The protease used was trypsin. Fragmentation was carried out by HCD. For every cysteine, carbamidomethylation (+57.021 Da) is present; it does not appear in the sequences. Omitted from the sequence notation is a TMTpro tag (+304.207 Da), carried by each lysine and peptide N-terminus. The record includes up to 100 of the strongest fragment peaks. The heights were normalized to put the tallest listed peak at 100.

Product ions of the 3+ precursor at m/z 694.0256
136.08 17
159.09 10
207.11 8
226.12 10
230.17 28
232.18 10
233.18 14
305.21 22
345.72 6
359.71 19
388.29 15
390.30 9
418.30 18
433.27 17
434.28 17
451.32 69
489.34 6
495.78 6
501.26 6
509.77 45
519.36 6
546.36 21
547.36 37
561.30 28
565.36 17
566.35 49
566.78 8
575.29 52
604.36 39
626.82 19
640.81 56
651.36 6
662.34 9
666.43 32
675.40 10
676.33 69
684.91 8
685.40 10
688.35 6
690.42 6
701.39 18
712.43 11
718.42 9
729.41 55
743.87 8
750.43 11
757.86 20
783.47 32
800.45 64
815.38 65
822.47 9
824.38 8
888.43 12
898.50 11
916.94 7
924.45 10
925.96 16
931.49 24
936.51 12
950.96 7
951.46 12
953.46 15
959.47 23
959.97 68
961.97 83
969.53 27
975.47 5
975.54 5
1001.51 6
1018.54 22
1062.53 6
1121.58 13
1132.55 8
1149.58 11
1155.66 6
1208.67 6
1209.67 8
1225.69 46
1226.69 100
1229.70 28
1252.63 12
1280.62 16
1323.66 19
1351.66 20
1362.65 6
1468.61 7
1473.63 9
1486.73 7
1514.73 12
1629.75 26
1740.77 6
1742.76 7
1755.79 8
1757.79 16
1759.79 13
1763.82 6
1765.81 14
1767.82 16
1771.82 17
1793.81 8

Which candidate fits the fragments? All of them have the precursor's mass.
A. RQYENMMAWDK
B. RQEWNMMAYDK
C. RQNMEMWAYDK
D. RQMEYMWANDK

B - RQEWNMMAYDK. For the b and y ions, the match counts are 6 for A, 21 for B, 12 for C and 6 for D.

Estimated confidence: very strong
Fragment matches: 136.08 imm. Y, 159.09 imm. W, 305.21 tag ion, 359.71 b(3)^2, 451.32 y(1), 501.26 b(5)-NH3^2, 509.77 b(5)^2, 566.35 y(2), 566.78 b(6)-NH3^2, 575.29 b(6)^2, 640.81 b(7)^2, 676.33 b(8)^2, 688.35 p-NH3^3, 690.42 a(3), 701.39 b(3)-NH3, 718.42 b(3), 729.41 y(3), 757.86 b(9)^2, 800.45 y(4), 815.38 b(10)^2, 931.49 y(5), 1001.51 b(5)-NH3, 1018.54 b(5), 1062.53 y(6), 1121.58 a(6), 1132.55 b(6)-NH3, 1149.58 b(6), 1252.63 a(7), 1280.62 b(7), 1323.66 a(8), 1351.66 b(8), 1362.65 y(8), 1486.73 a(9), 1514.73 b(9), 1629.75 b(10)